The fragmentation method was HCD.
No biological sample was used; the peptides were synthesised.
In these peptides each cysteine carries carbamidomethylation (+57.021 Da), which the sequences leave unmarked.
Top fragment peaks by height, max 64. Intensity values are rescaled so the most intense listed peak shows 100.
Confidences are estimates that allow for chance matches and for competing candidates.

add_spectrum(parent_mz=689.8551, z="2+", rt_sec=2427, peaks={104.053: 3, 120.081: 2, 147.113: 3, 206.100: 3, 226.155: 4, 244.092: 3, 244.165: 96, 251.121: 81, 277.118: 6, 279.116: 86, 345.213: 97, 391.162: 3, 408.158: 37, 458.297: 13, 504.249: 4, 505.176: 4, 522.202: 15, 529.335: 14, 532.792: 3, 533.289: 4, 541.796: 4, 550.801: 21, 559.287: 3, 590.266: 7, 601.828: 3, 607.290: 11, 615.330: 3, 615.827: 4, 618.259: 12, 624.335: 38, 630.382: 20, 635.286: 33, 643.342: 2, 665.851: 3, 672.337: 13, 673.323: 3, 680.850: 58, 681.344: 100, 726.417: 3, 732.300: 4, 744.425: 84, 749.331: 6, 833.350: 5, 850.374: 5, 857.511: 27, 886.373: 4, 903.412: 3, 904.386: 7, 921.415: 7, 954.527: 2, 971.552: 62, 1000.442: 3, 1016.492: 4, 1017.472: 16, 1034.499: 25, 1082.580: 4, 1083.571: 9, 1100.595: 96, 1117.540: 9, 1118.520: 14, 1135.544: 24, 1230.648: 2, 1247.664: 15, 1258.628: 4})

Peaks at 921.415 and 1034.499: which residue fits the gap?
A residue mass of 113.084, that of leucine or isoleucine (L/I), matches the observed gap of 113.084.

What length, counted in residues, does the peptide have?
Length: 12 residues.

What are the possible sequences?
MFENLNTALTPK
How sure: 99%

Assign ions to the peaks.
681.344 parent-NH3 2+, 345.213 y3, 1100.595 y10, 244.165 y2, 279.116 b2, 744.425 y7, 251.121 a2, 971.552 y9, 680.850 parent-H2O 2+, 624.335 y11 2+, 408.158 b3, 635.286 b5, 857.511 y8, 1034.499 b9, 1135.544 b10, 550.801 y10 2+, 630.382 y6, 1017.472 b9-NH3, 522.202 b4, 1247.664 y11, 529.335 y5, 1118.520 b10-NH3, 458.297 y4, 618.259 b5-NH3, 607.290 a5, 1083.571 y10-NH3, 1117.540 b10-H2O, 904.386 b8-NH3, 921.415 b8, 749.331 b6, 277.118 int FE, 833.350 b7-NH3, 850.374 b7, 615.827 y11-NH3 2+, 504.249 int FENL, 732.300 b6-NH3, 1082.580 y10-H2O, 541.796 y10-H2O 2+, 505.176 b4-NH3, 226.155 y2-H2O, 1016.492 b9-H2O, 615.330 y11-H2O 2+, 726.417 y7-H2O, 104.053 immonium M, 391.162 int FEN, 244.092 int EN, 147.113 y1, 120.081 immonium F, 954.527 y9-NH3

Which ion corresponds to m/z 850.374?
m/z 850.374, ion b7, the first 7 residues (MFENLNT), charge 1+.